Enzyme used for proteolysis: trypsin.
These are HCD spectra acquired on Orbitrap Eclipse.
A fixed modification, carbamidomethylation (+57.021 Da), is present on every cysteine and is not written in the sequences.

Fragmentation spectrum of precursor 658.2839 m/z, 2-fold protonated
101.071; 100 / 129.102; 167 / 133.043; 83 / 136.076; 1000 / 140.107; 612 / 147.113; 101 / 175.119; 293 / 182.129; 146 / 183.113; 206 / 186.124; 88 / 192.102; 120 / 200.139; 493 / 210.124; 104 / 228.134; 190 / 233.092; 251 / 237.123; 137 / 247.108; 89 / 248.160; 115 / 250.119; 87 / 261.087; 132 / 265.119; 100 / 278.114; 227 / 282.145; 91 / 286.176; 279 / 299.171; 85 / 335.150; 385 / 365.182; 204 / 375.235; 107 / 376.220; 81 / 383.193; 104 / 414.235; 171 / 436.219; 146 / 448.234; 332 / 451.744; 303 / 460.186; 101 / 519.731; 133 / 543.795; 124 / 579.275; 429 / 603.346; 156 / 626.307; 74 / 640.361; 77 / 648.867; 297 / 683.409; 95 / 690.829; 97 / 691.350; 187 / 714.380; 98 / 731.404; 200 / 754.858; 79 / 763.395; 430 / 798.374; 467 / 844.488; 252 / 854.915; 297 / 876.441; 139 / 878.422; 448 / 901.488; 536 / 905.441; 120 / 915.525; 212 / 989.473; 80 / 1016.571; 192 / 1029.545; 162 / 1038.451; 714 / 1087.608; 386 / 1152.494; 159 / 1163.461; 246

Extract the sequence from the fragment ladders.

With a charge of 2+, the precursor at m/z 658.2839 amounts to 1314.553 Da as a neutral molecule.

y series (read from the C-terminus; start 19.018, water plus a proton):
y1 175.119: +156.101 = R
y2 335.150: +160.031 = C(+57.02)
y3 448.234: +113.084 = L/I
y4 579.275: +131.041 = M
y(n) 763.395: +184.120 = a gap consistent with A + L/I
y(n) 878.422: +115.027 = D
y(n) 1038.451: +160.029 = C(+57.02)
y(n) 1152.494: +114.043 = N
The whole peptide (MH+) lies 163.07 above the last y ion, matching Y

Reading, N- to C-terminus: YNCD<gap 184.120>MLCR (unresolved stretches are given as masses). I and L are not distinguished.

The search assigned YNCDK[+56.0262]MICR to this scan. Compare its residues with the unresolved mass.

184.120: K[+56.0262], 184.121 by calculation
Its calculated mass is 1314.552 Da, and the precursor gives 1314.553.

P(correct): 0.90
Fragment ions: imm. C(cam) at 133.043; imm. Y at 136.076; y1 at 175.119; a2 at 250.119; b2-NH3 at 261.087; b2 at 278.114; y2 at 335.150; y3 at 448.234; internal-CDK[+56.0262] at 460.186; y7++ at 519.731; y4 at 579.275; y5 at 763.395; y6 at 878.422; y7 at 1038.451; y8 at 1152.494